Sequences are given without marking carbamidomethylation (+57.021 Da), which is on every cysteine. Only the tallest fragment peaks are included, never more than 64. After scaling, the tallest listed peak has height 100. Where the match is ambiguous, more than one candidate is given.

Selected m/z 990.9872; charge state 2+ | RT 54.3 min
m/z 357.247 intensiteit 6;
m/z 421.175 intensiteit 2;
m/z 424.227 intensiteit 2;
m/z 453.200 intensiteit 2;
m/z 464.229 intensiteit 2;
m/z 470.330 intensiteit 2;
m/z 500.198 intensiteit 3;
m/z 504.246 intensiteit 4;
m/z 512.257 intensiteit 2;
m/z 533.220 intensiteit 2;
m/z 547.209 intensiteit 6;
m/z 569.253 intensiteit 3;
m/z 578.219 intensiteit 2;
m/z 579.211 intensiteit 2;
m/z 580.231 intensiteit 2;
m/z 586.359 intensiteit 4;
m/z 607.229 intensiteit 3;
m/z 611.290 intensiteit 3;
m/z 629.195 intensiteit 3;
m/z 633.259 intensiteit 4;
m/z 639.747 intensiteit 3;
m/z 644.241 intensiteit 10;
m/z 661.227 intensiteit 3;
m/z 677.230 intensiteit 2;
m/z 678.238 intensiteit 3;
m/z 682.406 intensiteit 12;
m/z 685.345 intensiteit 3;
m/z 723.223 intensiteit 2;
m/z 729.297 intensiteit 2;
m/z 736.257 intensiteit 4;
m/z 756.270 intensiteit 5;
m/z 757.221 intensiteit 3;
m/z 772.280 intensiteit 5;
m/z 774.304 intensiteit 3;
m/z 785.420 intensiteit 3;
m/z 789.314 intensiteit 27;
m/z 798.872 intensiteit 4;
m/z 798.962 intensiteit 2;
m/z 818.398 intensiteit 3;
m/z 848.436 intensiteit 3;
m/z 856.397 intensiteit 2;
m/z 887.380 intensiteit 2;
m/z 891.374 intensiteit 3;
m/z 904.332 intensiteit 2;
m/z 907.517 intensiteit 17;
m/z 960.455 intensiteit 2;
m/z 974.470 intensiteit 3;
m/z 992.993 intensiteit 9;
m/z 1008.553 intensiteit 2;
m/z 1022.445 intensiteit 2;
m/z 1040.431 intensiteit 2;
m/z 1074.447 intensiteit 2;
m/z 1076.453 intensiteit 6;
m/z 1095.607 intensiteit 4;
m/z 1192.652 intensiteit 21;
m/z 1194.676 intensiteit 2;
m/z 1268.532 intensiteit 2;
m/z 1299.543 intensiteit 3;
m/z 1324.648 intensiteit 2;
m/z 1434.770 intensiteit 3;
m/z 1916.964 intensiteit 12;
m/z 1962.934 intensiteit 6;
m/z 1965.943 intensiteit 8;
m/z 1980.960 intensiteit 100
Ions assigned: precursor at 1980.960 | b7 at 789.314 | y11 at 1192.652 | y8 at 907.517 | y6 at 682.406 | b6-NH3 at 644.241 | y3 at 357.247 | b5 at 547.209 | b7-NH3 at 772.280 | y10 at 1095.607 | b12 at 1299.543 | y13 at 1434.770 | y9 at 1008.553 | y4 at 470.330 | b10 at 1074.447
Proposed peptide: NGDM[+15.9949]LNQPSTPQPDIPLK
Match probability: 90%
Formula: C84H137N23O30S
Intensity explained: 58%
Bonds covered: 8 of 17
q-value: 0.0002
Protein: Uncharacterized protein YhhA (yhhA, P0ADX7)
Species: Escherichia coli
Neutral mass: 1979.960 Da
Residues the ladder does not order: N1-L5, N6-Q7, P11-Q12, P13-D14, P16-K18

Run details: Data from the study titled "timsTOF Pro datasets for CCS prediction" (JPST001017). Biological source: Escherichia coli. The sample: run type: fraction series; extract: tryptic digest, SCX StageTip fractionation; fraction: SCX fraction 2. The digesting enzyme was trypsin. Spectra were acquired on timsTOF Pro.